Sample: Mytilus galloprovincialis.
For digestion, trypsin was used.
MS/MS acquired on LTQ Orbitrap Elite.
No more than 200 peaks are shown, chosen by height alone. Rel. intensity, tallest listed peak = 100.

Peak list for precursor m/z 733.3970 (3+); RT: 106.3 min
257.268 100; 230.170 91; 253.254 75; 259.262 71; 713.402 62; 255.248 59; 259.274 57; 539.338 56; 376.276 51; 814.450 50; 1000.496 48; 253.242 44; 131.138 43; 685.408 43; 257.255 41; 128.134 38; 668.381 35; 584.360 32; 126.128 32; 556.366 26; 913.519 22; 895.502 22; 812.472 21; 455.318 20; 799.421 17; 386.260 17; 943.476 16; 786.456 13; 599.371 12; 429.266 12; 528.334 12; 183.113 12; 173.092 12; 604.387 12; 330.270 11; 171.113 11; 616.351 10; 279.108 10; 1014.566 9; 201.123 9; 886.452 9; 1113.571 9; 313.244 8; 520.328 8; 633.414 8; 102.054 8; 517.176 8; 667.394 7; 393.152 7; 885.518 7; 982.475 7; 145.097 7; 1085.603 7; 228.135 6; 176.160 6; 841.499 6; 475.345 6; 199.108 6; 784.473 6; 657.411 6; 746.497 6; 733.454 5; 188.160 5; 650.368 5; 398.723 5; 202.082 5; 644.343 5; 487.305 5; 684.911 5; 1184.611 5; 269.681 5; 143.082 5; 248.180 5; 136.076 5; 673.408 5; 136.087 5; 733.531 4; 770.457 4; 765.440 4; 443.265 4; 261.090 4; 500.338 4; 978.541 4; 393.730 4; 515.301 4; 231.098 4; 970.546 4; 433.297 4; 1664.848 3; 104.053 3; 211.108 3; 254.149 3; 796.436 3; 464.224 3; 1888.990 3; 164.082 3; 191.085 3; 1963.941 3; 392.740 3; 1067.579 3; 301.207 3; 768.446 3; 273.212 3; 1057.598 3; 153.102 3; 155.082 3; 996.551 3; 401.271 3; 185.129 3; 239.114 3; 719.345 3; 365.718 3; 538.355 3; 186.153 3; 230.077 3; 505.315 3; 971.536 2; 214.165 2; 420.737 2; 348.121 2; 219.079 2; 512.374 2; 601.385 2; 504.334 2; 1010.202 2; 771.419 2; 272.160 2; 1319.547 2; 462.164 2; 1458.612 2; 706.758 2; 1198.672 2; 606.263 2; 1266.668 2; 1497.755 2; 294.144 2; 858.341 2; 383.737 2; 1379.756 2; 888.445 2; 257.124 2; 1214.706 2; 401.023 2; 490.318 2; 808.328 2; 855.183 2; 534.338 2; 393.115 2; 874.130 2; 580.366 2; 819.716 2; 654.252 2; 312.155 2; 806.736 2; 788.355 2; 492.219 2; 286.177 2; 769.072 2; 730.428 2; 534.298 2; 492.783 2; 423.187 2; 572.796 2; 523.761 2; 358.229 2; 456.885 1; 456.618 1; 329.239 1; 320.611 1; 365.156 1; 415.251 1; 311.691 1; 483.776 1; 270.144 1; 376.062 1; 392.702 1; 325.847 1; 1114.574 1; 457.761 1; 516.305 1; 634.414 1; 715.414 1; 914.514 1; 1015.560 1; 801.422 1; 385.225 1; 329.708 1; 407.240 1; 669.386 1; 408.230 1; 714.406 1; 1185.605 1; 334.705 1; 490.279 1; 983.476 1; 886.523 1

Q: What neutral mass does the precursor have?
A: 2197.169 Da, found by subtracting 1.00728 from the m/z and multiplying the difference by 3.

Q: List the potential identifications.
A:
1. TPK[+229.1629]EEVTALGGSMEYK[+229.1629] | 99%

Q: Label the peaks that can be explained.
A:
m/z 376.276: y1
m/z 539.338: y2
m/z 668.381: y3
m/z 799.421: y4
m/z 886.452: y5
m/z 943.476: y6
m/z 1000.496: y7
m/z 1113.571: y8
m/z 1184.611: y9
m/z 199.108: b2
m/z 556.366: b3
m/z 685.408: b4
m/z 814.450: b5
m/z 913.519: b6
m/z 1014.566: b7
m/z 1085.603: b8
m/z 650.368: y3-H2O
m/z 538.355: b3-H2O
m/z 269.681: b3-H2O^2
m/z 667.394: b4-H2O
m/z 796.436: b5-H2O
m/z 398.723: b5-H2O^2
m/z 895.502: b6-H2O
m/z 996.551: b7-H2O
m/z 534.298: b8-H2O^2
m/z 171.113: a2
m/z 657.411: a4
m/z 786.456: a5
m/z 885.518: a6
m/z 202.082: int. GGS
m/z 228.135: int. LGG
m/z 254.149: int. VTA-H2O
m/z 272.160: int. VTA
m/z 286.177: int. TAL
m/z 348.121: int. SME
m/z 584.360: int. PK[+229.1629]E
m/z 616.351: int. K[+229.1629]EE
m/z 713.402: int. PK[+229.1629]EE
m/z 715.414: int. K[+229.1629]EEV
m/z 812.472: int. PK[+229.1629]EEV
m/z 102.054: imm(E)
m/z 104.053: imm(M)
m/z 136.076: imm(Y)
m/z 230.170: whole tag
m/z 126.128: tag reporter
m/z 128.134: tag reporter
m/z 131.138: tag reporter
m/z 669.386: y3 13C
m/z 714.406: int. PK[+229.1629]EE 13C
m/z 886.523: a6 13C
m/z 914.514: b6 13C
m/z 1114.574: y8 13C
m/z 1185.605: y9 13C

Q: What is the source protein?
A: Vitellinogen open beta-sheet domain-containing protein (MGAL_10B011716, A0A8B6HL13), residues 453 to 468; it is shared, with other genes numbering 2.